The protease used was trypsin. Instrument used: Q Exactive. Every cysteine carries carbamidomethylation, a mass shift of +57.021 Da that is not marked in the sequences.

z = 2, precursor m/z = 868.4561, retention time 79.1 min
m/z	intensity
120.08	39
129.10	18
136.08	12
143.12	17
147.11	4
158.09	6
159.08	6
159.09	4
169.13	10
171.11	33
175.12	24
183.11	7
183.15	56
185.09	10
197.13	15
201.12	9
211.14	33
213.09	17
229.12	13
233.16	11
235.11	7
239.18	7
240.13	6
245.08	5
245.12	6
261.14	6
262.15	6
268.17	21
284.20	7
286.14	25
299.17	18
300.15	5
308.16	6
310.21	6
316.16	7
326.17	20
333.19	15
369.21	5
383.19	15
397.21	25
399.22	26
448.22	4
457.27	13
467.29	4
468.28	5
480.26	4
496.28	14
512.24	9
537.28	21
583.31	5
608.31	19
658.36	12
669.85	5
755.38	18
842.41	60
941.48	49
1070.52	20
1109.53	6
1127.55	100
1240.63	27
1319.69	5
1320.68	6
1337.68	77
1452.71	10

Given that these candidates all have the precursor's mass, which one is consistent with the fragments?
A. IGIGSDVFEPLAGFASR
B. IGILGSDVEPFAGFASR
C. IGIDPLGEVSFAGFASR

Answer C: IGIDPLGEVSFAGFASR.

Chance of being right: 99%
Fragment matches:
y11 1127.55
y13 1337.68
y8 842.41
int PL-CO 183.15
y9 941.48
F immonium 120.08
b2 171.11
int PL 211.14
y12 1240.63
b4 399.22
int GID 286.14
int PLGE 397.21
y1 175.12
y5 537.28
int PLG 268.17
y10 1070.52
int IDP 326.17
y6 608.31
y7 755.38
a2 143.12
int DP 213.09
y3 333.19
int GIDP 383.19
b5 496.28
int ID 229.12
int DP-CO 185.09
y14 1452.71
int ID-CO 201.12
y3-NH3 316.16
b3 284.20
int SF 235.11
y11-H2O 1109.53
int AS 159.08
y2 262.15
y2-NH3 245.12
y1-NH3 158.09
a5 468.28
int PLGEVS 583.31
int LGE 300.15
y4 480.26